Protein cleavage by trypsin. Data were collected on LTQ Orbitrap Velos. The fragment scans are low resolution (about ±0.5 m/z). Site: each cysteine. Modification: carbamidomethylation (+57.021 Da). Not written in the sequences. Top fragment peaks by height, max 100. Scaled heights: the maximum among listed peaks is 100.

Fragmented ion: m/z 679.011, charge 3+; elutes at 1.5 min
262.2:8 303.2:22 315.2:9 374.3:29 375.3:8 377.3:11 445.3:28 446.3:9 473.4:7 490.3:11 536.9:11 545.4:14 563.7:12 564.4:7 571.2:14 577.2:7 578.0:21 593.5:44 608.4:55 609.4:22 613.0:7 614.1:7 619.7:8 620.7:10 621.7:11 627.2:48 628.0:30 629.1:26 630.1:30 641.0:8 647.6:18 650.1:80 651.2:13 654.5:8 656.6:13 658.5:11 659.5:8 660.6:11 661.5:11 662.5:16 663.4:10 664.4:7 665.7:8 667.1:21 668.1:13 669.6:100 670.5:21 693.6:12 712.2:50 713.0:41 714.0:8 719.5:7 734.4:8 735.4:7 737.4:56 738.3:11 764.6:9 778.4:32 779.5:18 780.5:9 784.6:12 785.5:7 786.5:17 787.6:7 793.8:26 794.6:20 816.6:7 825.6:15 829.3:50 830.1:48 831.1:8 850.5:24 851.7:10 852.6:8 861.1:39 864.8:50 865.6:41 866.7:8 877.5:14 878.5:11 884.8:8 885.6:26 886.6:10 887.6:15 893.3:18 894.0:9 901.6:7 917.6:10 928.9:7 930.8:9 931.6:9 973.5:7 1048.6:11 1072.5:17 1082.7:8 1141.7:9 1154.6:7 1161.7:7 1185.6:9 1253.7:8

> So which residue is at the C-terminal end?
It is arginine (R).

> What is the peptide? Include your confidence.
NSIAGQYPAAVILSCIDSR (very strong, 99%)

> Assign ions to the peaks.
y2+ at 262.2, b3+ at 315.2, y3+ at 377.3, y4+ at 490.3, b11++ at 536.9, b6+ at 571.2, b12++ at 593.5, b13-H2O++ at 641.0, b13++ or y5+ at 650.1, b14++ at 693.6, y6-H2O+ at 719.5, b7+ at 734.4, y6+ at 737.4, y6+ 13C at 738.3, b15-H2O++ at 764.6, y15-H2O++ at 816.6, y15++ at 825.6, y7+ at 850.5, y7+ 13C at 851.7, y16++ at 861.1, b17++ at 887.6, y17++ at 917.6, b10+ at 973.5, b11+ at 1072.5, b12+ at 1185.6

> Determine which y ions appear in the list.
y2, y3, y4, y6, y7, y15, y16 and y17.